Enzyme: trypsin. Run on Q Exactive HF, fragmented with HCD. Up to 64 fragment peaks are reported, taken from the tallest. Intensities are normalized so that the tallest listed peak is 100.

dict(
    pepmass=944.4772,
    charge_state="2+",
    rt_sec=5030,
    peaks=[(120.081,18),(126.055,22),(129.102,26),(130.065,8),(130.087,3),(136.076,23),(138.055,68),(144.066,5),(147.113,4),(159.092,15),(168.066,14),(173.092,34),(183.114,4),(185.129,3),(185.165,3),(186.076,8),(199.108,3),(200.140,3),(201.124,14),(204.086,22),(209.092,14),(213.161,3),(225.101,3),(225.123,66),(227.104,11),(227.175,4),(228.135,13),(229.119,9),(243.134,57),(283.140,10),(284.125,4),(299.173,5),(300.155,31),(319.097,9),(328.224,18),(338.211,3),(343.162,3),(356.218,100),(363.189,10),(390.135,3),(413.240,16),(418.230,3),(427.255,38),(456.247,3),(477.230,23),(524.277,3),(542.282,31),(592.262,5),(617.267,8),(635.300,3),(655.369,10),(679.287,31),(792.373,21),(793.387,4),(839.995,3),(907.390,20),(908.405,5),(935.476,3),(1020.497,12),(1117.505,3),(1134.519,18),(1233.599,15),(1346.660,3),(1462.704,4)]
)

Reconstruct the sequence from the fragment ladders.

Precursor: m/z 944.4772; charge: 2+; neutral mass: 1886.940 Da.

y series, read from the C-terminus, beginning at water plus a proton (19.018):
y1 147.113: +128.095 = K
y3 363.189: +216.076 = perhaps D + T, or E + S (order unknown)
y4 477.230: +114.041 = N
y5 592.262: +115.032 = D
y6 679.287: +87.025 = S
y7 792.373: +113.086 = L/I
y8 907.390: +115.017 = D
y10 1134.519: +227.129 = perhaps A + R, or L/I + N, or Q + V (order unknown)
y11 1233.599: +99.080 = V
Remaining mass between the last y ion and MH+: 654.35 = a stretch of undetermined residues

Reading from the N-terminal end, the b series starts at a proton (1.007):
b2 243.134: +242.127 = perhaps E + L/I, or K + N (order unknown)
b3 356.218: +113.084 = L/I
b4 427.255: +71.037 = A
b5 542.282: +115.027 = D
b6 655.369: +113.087 = L/I

Combined: (242.127 Da)LADLV(227.129 Da)DLSDN(216.076 Da)K. These steps give only the mass of each gap. L = Leu or Ile.

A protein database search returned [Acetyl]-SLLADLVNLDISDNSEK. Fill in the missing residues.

[Acetyl]-SL accounts for the 242.127 gap (calc. 242.127).
NL accounts for the 227.129 gap (calc. 227.127).
SE accounts for the 216.076 gap (calc. 216.075).
Peptide mass: 1886.947 Da (calculated).

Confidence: confident, 99%
What each peak is: {"y1": 147.113, "y3": 363.189, "y4": 477.230, "y5": 592.262, "y6": 679.287, "y7": 792.373, "y8": 907.390, "y9": 1020.497, "y10": 1134.519, "y11": 1233.599, "y12": 1346.660, "b2": 243.134, "b3": 356.218, "b4": 427.255, "b5": 542.282, "b6": 655.369, "y1-H2O": 129.102, "y1-NH3": 130.087, "y10-NH3": 1117.505, "b2-H2O": 225.123, "b3-H2O": 338.211, "b5-H2O": 524.277, "a3": 328.224, "p-H2O++": 935.476, "int(IS-H2O)": 183.114, "int(LA)": 185.129, "int(LV-CO)": 185.165, "int(NL-CO)": 200.140, "int(IS)": 201.124, "int(LV)": 213.161, "int(LL)": 227.175, "int(NL)": 228.135, "int(DL)": 229.119, "int(LAD)": 300.155, "int(NLD)": 343.162, "int(LLAD)": 413.240, "int(NLDI)": 456.247}